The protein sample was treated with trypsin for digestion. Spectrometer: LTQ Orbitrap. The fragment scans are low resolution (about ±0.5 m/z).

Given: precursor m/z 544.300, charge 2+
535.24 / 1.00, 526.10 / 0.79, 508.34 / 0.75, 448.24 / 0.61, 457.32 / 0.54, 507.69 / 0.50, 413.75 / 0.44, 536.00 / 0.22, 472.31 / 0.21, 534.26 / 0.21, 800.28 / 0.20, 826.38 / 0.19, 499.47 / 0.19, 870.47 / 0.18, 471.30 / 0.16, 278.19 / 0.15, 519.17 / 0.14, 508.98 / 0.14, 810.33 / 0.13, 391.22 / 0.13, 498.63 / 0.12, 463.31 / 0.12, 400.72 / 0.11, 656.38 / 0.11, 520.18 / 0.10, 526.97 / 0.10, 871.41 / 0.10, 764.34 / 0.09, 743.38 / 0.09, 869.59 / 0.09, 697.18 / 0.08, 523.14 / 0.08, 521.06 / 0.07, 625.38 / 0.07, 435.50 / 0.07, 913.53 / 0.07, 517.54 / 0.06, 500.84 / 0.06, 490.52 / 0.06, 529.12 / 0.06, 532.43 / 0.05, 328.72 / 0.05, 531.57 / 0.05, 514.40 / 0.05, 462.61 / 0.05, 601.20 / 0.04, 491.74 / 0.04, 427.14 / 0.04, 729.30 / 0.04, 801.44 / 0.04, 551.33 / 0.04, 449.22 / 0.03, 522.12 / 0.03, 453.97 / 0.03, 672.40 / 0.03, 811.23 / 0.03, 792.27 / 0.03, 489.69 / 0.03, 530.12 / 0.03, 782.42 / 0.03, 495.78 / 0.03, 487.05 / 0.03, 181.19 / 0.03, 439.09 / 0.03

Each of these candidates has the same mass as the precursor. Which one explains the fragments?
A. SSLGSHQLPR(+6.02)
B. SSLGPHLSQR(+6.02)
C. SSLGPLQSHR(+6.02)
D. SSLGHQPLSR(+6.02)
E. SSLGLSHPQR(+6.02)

Option A, SSLGSHQLPR(+6.02). Compare the matched b and y ions: 15 for A, 9 for B, 8 for C, 8 for D and 8 for E.

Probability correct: 99%
Identified fragments: 181.19 -> y1, 278.19 -> y2, 328.72 -> y5 2+, 391.22 -> y3, 400.72 -> y7 2+, 448.24 -> y8-H2O 2+, 457.32 -> y8 2+, 500.84 -> y9 2+, 519.17 -> y4, 535.24 -> precursor-H2O 2+, 551.33 -> b6-H2O, 656.38 -> y5, 697.18 -> b7, 743.38 -> y6, 792.27 -> b8-H2O, 800.28 -> y7, 801.44 -> y7 isotope, 810.33 -> b8, 811.23 -> b8 isotope, 913.53 -> y8